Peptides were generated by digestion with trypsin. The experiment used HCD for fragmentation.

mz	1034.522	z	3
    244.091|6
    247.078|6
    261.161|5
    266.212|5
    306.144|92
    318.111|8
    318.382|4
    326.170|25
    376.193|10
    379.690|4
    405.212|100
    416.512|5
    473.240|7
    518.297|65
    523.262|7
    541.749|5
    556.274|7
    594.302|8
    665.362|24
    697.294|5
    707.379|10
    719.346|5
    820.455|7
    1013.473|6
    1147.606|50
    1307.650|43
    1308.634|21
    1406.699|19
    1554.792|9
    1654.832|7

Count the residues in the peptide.
25 residues in total.

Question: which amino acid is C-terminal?
R (arginine).

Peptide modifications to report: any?
Yep: carbamylation on the N-terminus and carbamidomethylation on C15.

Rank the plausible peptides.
{"[+43.0058]-YVVLFFYPLDFTFVC[+57.0215]PTEIIAFSNR": "99%"}

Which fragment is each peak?
  376.193 y3
  523.262 y4
  594.302 y5
  707.379 y6
  820.455 y7
  1147.606 y10
  1307.650 y11
  1406.699 y12
  1654.832 y14
  306.144 b2
  405.212 b3
  518.297 b4
  665.362 b5
  261.161 internal LF
  326.170 internal PLD
  473.240 internal PLDF

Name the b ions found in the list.
b2, b3, b4 and b5.

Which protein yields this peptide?
Peroxiredoxin-2 (PRDX2, P32119), residues 37 to 61.

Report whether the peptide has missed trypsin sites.
No.

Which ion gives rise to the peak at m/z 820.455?
You are looking at y7 at m/z 820.455, which corresponds to the last 7 residues (IIAFSNR), charge 1+.